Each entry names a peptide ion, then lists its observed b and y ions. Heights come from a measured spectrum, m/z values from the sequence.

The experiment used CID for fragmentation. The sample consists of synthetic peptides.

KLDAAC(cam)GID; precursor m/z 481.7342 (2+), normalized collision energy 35
242.186 21 (b2)
247.129 31 (y2)
250.147 2 (b5^2)
304.150 67 (y3)
330.163 3 (b6^2)
357.213 60 (b3)
358.673 75 (b7^2)
415.215 999 (b8^2)
428.250 131 (b4)
464.181 260 (y4)
499.287 244 (b5)
535.218 78 (y5)
606.255 52 (y6)
659.318 215 (b6)
716.340 343 (b7)
721.282 39 (y7)
829.424 847 (b8)
834.366 3 (y8)

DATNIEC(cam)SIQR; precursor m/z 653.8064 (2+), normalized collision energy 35
187.071 6 (b2)
288.119 43 (b3)
303.178 129 (y2)
332.166 2 (y5^2)
402.162 70 (b4)
416.262 69 (y3)
453.229 12 (y7^2)
503.294 178 (y4)
510.251 51 (y8^2)
515.246 402 (b5)
560.774 370 (y9^2)
596.293 122 (y10^2)
663.324 347 (y5)
792.367 999 (y6)
804.319 77 (b7)
891.351 33 (b8)
905.451 195 (y7)
1004.435 80 (b9)
1019.494 142 (y8)
1120.542 18 (y9)
1132.494 110 (b10)

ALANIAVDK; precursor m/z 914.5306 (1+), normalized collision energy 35
262.140 20 (y2)
361.208 416 (y3)
370.208 258 (b4)
432.245 999 (y4)
483.293 663 (b5)
545.329 254 (y5)
554.330 588 (b6)
653.398 754 (b7)
659.372 462 (y6)
730.409 692 (y7)
768.425 742 (b8)
843.493 57 (y8)

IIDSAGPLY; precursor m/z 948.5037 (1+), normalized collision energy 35
295.165 27 (y2)
342.202 25 (b3)
392.218 342 (y3)
429.234 10 (b4)
449.239 591 (y4)
500.271 72 (b5)
520.277 160 (y5)
557.293 181 (b6)
607.309 134 (y6)
654.346 177 (b7)
722.336 250 (y7)
767.430 999 (b8)
835.420 24 (y8)

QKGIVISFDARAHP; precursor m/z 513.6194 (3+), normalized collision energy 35
214.137 4 (b4^2)
253.130 10 (y2)
257.161 4 (b2)
276.156 639 (y5^2)
314.182 5 (b3)
320.213 8 (b6^2)
324.167 8 (y3)
333.670 14 (y6^2)
407.204 50 (y7^2)
427.266 28 (b4)
437.263 32 (b8^2)
450.720 246 (y8^2)
480.268 154 (y4)
494.777 16 (b9^2)
526.335 2 (b5)
551.305 50 (y5)
556.796 739 (y10^2)
608.346 13 (b11^2)
613.338 61 (y11^2)
639.419 13 (b6)
641.849 999 (y12^2)
643.864 24 (b12^2)
666.332 59 (y6)
705.896 37 (y13^2)
712.394 325 (b13^2)
726.451 9 (b7)
813.400 23 (y7)
873.519 1 (b8)
900.432 38 (y8)
988.546 11 (b9)
1013.516 3 (y9)
1410.785 1 (y13)

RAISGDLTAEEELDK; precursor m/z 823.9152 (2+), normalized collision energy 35
262.140 141 (y2)
341.230 35 (b3)
357.201 29 (b7^2)
375.224 186 (y3)
407.725 24 (b8^2)
417.198 9 (y7^2)
428.262 36 (b4)
443.243 22 (b9^2)
485.283 35 (b5)
504.266 209 (y4)
507.764 40 (b10^2)
524.264 12 (y9^2)
572.286 45 (b11^2)
581.777 9 (y10^2)
600.310 999 (b6)
610.288 8 (y11^2)
633.309 281 (y5)
636.807 49 (b12^2)
653.804 16 (y12^2)
693.349 13 (b13^2)
710.346 34 (y13^2)
713.394 255 (b7)
762.352 152 (y6)
814.442 843 (b8)
833.389 87 (y7)
885.479 410 (b9)
934.436 133 (y8)
1014.521 675 (b10)
1047.520 696 (y9)
1143.564 584 (b11)
1162.547 35 (y10)
1219.569 38 (y11)
1272.607 658 (b12)
1306.601 52 (y12)
1385.691 471 (b13)
1419.685 14 (y13)
1490.722 56 (y14)
1500.718 558 (b14)

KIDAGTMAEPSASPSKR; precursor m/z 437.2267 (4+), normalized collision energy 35
152.111 1 (y2^2)
163.104 1 (y4^3)
175.119 5 (y1)
179.110 1 (b3^2)
192.115 1 (y5^3)
214.629 1 (b4^2)
242.186 2 (b2)
243.140 2 (b5^2)
244.153 11 (y4^2)
244.805 4 (y7^3)
277.156 218 (y8^3)
287.669 18 (y5^2)
293.663 7 (b6^2)
303.214 1 (y2)
320.170 8 (y9^3)
323.188 13 (y6^2)
343.849 24 (y10^3)
357.213 9 (b3)
359.184 15 (b7^2)
366.704 26 (y7^2)
387.529 22 (y11^3)
390.246 6 (y3)
394.702 13 (b8^2)
415.230 999 (y8^2)
421.212 13 (y12^3)
440.219 1 (y13^3)
459.223 40 (b9^2)
463.898 1 (y14^3)
479.751 75 (y9^2)
485.272 11 (b5)
487.299 19 (y4)
502.240 4 (y15^3)
515.270 201 (y10^2)
524.596 3 (b16^3)
539.935 3 (y16^3)
551.266 2 (b11^2)
574.331 7 (y5)
580.790 46 (y11^2)
586.320 19 (b6)
630.300 2 (b13^2)
631.314 4 (y12^2)
645.368 7 (y6)
695.343 1 (y14^2)
717.360 9 (b7)
722.343 1 (b15^2)
732.400 2 (y7)
786.390 2 (b16^2)
788.397 3 (b8)
829.453 1 (y8)
917.440 3 (b9)

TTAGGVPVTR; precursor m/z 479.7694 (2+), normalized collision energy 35
331.161 1 (b4)
472.288 525 (y4)
487.251 334 (b6)
571.356 119 (y5)
584.304 5 (b7)
628.378 257 (y6)
683.372 12 (b8)
685.399 534 (y7)
756.436 999 (y8)
784.420 10 (b9)
857.484 5 (y9)

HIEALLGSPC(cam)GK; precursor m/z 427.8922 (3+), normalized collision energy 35
126.079 3 (b2^2)
147.113 23 (y1)
204.134 22 (y2)
226.119 26 (b4^2)
231.112 56 (y4^2)
251.150 14 (b2)
274.628 76 (y5^2)
282.661 108 (b5^2)
303.139 226 (y6^2)
339.203 731 (b6^2)
359.681 238 (y7^2)
364.165 74 (y3)
367.713 250 (b7^2)
380.193 40 (b3)
411.229 514 (b8^2)
416.223 286 (y8^2)
451.230 172 (b4)
461.218 319 (y4)
516.263 32 (y10^2)
539.771 63 (b10^2)
548.250 200 (y5)
564.314 999 (b5)
568.282 58 (b11^2)
572.805 14 (y11^2)
605.271 652 (y6)
677.398 129 (b6)
718.355 63 (y7)
734.420 43 (b7)
821.452 8 (b8)

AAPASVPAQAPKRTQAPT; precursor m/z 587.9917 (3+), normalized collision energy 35
217.118 31 (y2)
240.134 37 (b3)
288.155 2 (y3)
311.171 74 (b4)
337.185 9 (y6^2)
398.203 49 (b5)
401.233 5 (y7^2)
416.214 4 (y4)
485.277 24 (y9^2)
497.272 107 (b6)
517.262 237 (y5)
545.306 14 (b12^2)
549.307 40 (y10^2)
594.325 8 (b7)
623.357 5 (b13^2)
633.352 775 (y12^2)
665.362 2 (b8)
673.363 8 (y6)
682.886 289 (y13^2)
726.402 686 (y14^2)
761.920 252 (y15^2)
773.428 298 (b16^2)
793.420 6 (b9)
801.458 32 (y7)
810.447 999 (y16^2)
821.955 47 (b17^2)
845.965 9 (y17^2)
898.510 4 (y8)
961.510 4 (b11)
969.548 1 (y9)
1089.605 1 (b12)

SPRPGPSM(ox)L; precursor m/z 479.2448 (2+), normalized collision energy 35
185.092 18 (b2)
248.137 1 (b5^2)
279.137 92 (y2)
296.664 6 (b6^2)
340.180 15 (b7^2)
341.193 784 (b3)
366.169 21 (y3)
387.202 38 (y7^2)
413.697 999 (b8^2)
435.729 83 (y8^2)
438.246 213 (b4)
463.222 80 (y4)
495.267 117 (b5)
520.244 16 (y5)
592.320 36 (b6)
617.296 927 (y6)
679.352 155 (b7)
773.397 61 (y7)
826.388 85 (b8)
870.450 4 (y8)

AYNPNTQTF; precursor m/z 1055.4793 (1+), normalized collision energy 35
349.151 7 (b3)
395.193 6 (y3)
446.203 10 (b4)
496.240 18 (y4)
560.246 32 (b5)
610.283 16 (y5)
661.294 155 (b6)
707.336 999 (y6)
789.353 436 (b7)
821.379 525 (y7)
890.400 382 (b8)
984.442 9 (y8)

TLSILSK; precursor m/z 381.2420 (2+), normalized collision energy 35
147.113 4 (y1)
215.139 324 (b2)
234.145 13 (y2)
274.176 2 (y5^2)
302.171 11 (b3)
330.718 5 (y6^2)
347.229 17 (y3)
415.255 2 (b4)
460.313 21 (y4)
528.339 4 (b5)
547.345 999 (y5)
615.371 2 (b6)
660.429 14 (y6)